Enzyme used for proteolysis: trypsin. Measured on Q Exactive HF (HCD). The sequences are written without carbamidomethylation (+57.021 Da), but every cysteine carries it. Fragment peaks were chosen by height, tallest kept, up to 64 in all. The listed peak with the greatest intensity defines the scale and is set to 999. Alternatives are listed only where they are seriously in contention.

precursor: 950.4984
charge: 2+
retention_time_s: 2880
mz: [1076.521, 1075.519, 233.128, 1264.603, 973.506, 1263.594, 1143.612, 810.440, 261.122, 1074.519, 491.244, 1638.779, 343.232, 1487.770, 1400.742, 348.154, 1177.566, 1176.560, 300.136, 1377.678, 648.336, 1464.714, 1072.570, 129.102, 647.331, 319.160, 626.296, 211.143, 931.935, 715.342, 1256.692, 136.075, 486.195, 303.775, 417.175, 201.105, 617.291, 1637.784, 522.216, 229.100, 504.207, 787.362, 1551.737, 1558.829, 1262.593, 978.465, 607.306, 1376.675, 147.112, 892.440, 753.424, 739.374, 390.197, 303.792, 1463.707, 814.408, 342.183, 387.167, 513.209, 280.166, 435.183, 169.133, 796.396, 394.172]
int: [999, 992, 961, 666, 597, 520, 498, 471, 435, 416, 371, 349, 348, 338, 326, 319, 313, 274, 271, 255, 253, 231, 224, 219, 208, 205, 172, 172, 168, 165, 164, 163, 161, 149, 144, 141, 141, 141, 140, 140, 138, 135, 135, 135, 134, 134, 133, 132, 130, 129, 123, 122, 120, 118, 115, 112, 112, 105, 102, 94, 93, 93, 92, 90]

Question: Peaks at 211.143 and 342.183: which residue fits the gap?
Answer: gap=131.040; residue=methionine (M); residue mass=131.040

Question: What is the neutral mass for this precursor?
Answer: First m/z − 1.00728, then × 2: 1898.982 Da.

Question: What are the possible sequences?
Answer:
- IPMASGSIAVYGPQGQPVK	almost certain, 99%

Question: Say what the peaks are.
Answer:
y_9+ 973.506
y_11+ 1143.612
y_8+ 810.440
y_3+ 343.232
y_15+ 1487.770
y_14+ 1400.742
int(PMA) 300.136
y_10+ 1072.570
y_1-H2O+ 129.102
b_7-H2O+ 626.296
b_2+ 211.143
y_12+ 1256.692
immonium Y 136.075
b_17-NH3+ 1637.784
y_16+ 1558.829
y_1+ 147.112
y_7+ 753.424
b_8-H2O+ 739.374
b_3+ 342.183
int(PMAS) 387.167

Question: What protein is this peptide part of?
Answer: Alpha-mannosidase (LOC116289045, A0A6P8HGV7, Actinia tenebrosa), residues 502 to 520.

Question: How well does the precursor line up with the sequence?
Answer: Calculated m/z: 950.5035; error: -5.4 ppm.

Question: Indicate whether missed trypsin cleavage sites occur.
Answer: The peptide contains none.

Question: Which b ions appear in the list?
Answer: b2 and b3.